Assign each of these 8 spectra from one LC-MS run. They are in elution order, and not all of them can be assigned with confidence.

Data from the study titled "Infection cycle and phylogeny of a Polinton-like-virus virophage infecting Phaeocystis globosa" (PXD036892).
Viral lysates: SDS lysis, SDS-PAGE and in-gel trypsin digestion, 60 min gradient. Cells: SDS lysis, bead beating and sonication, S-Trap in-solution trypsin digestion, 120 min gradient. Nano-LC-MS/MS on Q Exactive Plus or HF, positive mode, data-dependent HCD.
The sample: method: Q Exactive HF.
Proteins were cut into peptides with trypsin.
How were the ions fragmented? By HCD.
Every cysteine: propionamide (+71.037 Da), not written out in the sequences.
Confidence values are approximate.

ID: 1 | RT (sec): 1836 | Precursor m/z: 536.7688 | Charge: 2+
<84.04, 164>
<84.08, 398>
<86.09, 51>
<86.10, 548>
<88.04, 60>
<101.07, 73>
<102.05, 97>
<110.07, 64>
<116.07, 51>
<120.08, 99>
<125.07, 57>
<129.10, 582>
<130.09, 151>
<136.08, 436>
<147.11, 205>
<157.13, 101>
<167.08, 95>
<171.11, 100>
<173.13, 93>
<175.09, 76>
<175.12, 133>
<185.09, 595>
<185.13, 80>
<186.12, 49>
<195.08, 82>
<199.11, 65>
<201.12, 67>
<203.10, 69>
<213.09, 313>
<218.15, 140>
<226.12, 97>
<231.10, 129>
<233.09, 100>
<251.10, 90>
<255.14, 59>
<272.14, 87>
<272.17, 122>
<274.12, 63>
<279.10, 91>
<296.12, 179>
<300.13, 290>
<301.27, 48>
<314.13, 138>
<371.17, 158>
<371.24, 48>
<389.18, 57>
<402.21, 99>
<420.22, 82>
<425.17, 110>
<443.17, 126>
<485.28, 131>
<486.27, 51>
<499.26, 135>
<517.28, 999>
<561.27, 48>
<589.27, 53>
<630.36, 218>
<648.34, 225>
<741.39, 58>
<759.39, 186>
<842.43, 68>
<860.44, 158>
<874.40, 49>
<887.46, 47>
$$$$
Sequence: DPTEIPW[+15.9949]AK
Chance of being right: 0.75
Other candidates: something else, probability 0.25
Precursor neutral mass: 1071.523 Da
Interpreted peaks: 147.11 y1+, 218.15 y2+, 420.22 y3+, 517.28 y4+, 630.36 y5+, 759.39 y6+, 860.44 y7+, 213.09 b2+, 314.13 b3+, 443.17 b4+, 129.10 y1-H2O+, 130.09 y1-NH3+, 201.12 y2-NH3+, 402.21 y3-H2O+, 499.26 y4-H2O+, 741.39 y6-H2O+, 842.43 y7-H2O+, 195.08 b2-H2O+, 296.12 b3-H2O+, 425.17 b4-H2O+, 88.04 a1+, 185.09 a2+, 171.11 internal PT-CO, 199.11 internal PT, 203.10 internal TE-CO, 231.10 internal TE, 272.14 internal PW[+15.9949]-CO, 274.12 internal W[+15.9949]A, 300.13 internal PW[+15.9949], 371.17 internal PW[+15.9949]A, 84.04 immonium E-H2O, 84.08 immonium K-NH3, 86.10 immonium L/I, 102.05 immonium E

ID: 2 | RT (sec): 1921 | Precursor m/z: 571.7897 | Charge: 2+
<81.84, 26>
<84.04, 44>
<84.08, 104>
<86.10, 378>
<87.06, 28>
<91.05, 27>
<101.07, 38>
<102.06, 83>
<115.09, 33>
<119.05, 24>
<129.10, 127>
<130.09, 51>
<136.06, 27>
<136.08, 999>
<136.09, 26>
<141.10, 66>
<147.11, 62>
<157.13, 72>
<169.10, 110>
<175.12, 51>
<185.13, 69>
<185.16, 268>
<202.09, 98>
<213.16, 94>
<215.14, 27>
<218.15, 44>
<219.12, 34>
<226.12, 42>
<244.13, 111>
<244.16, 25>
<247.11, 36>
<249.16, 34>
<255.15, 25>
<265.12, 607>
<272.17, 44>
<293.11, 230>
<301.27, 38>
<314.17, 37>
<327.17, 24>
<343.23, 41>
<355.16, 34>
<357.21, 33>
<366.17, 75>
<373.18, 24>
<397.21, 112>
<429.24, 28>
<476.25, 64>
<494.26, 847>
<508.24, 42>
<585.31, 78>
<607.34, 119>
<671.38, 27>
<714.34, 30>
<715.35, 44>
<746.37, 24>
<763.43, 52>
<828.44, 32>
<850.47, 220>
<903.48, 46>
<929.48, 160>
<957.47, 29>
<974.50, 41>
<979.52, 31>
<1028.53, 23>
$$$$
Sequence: no reliable match
Precursor neutral mass: 1141.565 Da

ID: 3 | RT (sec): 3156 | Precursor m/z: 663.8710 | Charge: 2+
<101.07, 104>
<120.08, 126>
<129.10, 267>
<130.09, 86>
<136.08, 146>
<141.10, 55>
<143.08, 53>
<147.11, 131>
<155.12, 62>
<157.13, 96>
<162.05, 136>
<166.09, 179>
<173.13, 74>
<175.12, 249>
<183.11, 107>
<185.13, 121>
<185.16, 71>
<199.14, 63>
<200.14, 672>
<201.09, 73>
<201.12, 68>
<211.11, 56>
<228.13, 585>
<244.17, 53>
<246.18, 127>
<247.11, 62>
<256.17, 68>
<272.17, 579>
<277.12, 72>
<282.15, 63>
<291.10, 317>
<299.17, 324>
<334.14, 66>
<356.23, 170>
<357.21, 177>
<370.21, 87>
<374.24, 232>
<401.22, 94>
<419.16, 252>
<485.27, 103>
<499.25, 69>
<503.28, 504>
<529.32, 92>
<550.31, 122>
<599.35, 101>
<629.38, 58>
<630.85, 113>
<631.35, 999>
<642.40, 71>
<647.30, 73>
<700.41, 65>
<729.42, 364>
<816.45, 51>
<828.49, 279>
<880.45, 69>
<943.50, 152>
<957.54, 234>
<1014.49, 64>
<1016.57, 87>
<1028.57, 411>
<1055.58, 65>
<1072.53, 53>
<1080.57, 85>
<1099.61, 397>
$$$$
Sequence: NLAAEVSVK[+14.0157]EPR
Chance of being right: 0.70
Other candidates: NLAAEVSVKE[+14.0157]PR, probability 0.05; something else, probability 0.25
The peaks do not settle the modification site.
Precursor neutral mass: 1325.727 Da
Interpreted peaks for the first candidate: 175.12 y1+, 272.17 y2+, 401.22 y3+, 729.42 y6+, 828.49 y7+, 957.54 y8+, 1028.57 y9+, 1099.61 y10+, 550.31 y10++, 228.13 b2+, 299.17 b3+, 370.21 b4+, 499.25 b5+, 1055.58 b10+, 211.11 b2-NH3+, 282.15 b3-NH3+, 200.14 a2+, 143.08 internal AA, 157.13 internal LA-CO, 185.13 internal LA, 201.09 internal AE, 256.17 internal LAA

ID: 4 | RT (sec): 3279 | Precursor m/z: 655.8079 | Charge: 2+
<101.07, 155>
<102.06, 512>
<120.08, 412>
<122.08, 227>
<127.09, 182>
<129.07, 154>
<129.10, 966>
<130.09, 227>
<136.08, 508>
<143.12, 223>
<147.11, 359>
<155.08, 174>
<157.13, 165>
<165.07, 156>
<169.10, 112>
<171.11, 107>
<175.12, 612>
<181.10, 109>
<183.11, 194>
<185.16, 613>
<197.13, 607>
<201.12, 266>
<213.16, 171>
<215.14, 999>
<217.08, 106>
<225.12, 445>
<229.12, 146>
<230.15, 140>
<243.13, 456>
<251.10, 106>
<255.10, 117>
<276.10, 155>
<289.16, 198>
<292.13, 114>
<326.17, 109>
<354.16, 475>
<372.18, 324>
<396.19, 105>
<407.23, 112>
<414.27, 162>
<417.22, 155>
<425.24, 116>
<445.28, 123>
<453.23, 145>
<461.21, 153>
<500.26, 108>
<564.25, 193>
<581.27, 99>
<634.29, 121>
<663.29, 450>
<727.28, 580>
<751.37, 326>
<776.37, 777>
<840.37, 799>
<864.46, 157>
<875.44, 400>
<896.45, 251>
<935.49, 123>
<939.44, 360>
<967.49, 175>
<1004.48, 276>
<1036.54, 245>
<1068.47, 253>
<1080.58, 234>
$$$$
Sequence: ELEVLM[+31.9898]M[+15.9949]QNR
Chance of being right: 0.90
Other candidates: none close
Explained intensity: 48%
Bonds covered: 8 of 9
Precursor neutral mass: 1309.601 Da
Interpreted peaks: 175.12 y1+, 289.16 y2+, 417.22 y3+, 564.25 y4+, 727.28 y5+, 840.37 y6+, 939.44 y7+, 1068.47 y8+, 243.13 b2+, 372.18 b3+, 500.26 y4-CH4SO+, 663.29 y5-CH4SO+, 776.37 y6-CH4SO+, 875.44 y7-CH4SO+, 1004.48 y8-CH4SO+, 225.12 b2-H2O+, 354.16 b3-H2O+, 453.23 b4-H2O+, 102.06 a1+, 215.14 a2+, 101.07 immonium Q

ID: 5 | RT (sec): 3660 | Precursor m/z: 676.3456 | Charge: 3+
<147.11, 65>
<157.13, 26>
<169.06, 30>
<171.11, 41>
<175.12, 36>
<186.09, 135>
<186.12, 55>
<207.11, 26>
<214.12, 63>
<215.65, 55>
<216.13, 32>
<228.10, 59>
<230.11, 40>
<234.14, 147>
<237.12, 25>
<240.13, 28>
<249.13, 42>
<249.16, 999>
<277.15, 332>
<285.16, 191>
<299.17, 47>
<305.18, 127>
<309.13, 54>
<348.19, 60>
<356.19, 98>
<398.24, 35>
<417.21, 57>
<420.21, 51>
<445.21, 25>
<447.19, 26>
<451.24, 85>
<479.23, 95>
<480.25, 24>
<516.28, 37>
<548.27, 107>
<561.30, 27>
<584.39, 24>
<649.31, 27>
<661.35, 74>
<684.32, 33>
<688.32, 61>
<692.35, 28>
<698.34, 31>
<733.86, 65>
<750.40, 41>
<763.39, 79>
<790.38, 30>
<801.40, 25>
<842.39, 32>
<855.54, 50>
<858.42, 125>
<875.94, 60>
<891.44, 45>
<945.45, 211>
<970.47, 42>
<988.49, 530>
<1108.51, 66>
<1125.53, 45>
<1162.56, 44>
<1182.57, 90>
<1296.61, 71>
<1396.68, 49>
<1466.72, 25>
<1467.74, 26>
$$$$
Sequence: no reliable match
Precursor neutral mass: 2026.015 Da

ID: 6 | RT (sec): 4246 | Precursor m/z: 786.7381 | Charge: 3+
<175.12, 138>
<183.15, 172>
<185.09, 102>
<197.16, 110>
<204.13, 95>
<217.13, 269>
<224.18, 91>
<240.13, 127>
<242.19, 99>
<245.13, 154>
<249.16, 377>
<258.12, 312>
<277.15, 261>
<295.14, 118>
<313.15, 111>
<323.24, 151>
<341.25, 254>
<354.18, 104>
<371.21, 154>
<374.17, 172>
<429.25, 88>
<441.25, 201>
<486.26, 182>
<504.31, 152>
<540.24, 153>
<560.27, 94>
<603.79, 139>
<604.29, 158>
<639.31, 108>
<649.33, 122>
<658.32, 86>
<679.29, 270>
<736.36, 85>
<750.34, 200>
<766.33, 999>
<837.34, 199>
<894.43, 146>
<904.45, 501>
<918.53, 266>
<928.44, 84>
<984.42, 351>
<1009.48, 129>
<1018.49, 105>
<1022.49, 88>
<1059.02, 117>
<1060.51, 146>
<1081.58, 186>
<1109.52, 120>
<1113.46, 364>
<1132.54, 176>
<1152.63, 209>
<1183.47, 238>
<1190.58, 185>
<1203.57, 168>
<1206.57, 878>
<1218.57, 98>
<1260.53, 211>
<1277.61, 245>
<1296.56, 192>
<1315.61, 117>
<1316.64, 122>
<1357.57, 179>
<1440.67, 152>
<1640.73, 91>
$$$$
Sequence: no reliable match
Precursor neutral mass: 2357.192 Da

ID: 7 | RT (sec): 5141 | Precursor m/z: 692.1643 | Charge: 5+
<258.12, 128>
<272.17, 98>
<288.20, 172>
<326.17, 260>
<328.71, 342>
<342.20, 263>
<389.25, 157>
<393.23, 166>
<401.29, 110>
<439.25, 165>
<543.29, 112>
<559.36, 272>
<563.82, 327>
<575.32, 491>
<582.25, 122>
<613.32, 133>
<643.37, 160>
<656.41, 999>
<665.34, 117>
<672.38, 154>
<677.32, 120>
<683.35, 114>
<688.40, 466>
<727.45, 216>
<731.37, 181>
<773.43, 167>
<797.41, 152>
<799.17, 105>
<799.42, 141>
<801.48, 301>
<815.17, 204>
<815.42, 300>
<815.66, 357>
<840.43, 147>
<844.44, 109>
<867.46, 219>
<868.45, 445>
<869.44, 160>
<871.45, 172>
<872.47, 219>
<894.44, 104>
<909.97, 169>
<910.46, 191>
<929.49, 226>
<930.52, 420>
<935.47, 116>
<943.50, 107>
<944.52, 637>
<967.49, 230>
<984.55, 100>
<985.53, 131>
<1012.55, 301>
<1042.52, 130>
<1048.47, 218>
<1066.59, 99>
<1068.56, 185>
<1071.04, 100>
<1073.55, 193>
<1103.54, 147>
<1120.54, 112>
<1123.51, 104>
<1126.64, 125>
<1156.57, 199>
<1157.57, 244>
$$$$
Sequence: VVDSLARPIDGKGDVDASDSRLVESM[+15.9949]APGIITR as its M+1 isotope
Chance of being right: 0.90
Other candidates: none close
Explained intensity: 27%
Bonds covered: 8 of 32
Precursor neutral mass: 3455.785 Da (M+1 peak)
Interpreted peaks: 389.25 y3+, 559.36 y5+, 656.41 y6+, 328.71 y6++, 727.45 y7+, 773.43 y14++, 909.97 y17++, 967.49 y18++, 797.41 y23+++, 1066.59 b10+, 910.46 b26+++, 943.50 y9-H2O+, 326.17 internal PID, 342.20 internal LVE

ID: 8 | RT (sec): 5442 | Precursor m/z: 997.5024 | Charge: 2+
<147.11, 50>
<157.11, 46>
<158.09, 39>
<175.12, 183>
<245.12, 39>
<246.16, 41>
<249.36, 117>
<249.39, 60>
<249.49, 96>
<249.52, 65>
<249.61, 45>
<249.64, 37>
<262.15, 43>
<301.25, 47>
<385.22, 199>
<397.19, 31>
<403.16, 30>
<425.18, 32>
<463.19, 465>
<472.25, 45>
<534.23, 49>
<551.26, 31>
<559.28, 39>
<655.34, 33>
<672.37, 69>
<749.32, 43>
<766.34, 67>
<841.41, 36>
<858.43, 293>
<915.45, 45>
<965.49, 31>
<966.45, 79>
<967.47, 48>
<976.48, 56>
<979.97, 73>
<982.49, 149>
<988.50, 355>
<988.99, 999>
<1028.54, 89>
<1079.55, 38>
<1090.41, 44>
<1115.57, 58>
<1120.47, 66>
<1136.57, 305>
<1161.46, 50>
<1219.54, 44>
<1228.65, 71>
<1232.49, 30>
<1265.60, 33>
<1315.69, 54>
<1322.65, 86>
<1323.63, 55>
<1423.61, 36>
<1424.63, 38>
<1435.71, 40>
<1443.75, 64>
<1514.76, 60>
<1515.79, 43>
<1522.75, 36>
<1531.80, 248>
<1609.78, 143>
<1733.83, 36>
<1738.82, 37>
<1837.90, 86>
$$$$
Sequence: RVESSLGEGLSLSQAW[+31.9898]SR
Chance of being right: 0.90
Other candidates: none close
Explained intensity: 71%
Bonds covered: 16 of 17
Precursor neutral mass: 1992.990 Da
Interpreted peaks: 175.12 y1+, 262.15 y2+, 551.26 y4+, 766.34 y6+, 966.45 y8+, 1079.55 y9+, 1136.57 y10+, 1265.60 y11+, 1322.65 y12+, 1435.71 y13+, 1522.75 y14+, 1609.78 y15+, 1738.82 y16+, 1837.90 y17+, 385.22 b3+, 472.25 b4+, 559.28 b5+, 672.37 b6+, 858.43 b8+, 915.45 b9+, 1028.54 b10+, 1115.57 b11+, 1228.65 b12+, 1315.69 b13+, 1443.75 b14+, 157.11 y1-H2O+, 158.09 y1-NH3+, 245.12 y2-NH3+, 463.19 y3-NH3+, 534.23 y4-NH3+, 749.32 y6-NH3+, 655.34 b6-NH3+, 841.41 b8-NH3+, 988.50 precursor-H2O++, 988.99 precursor-NH3++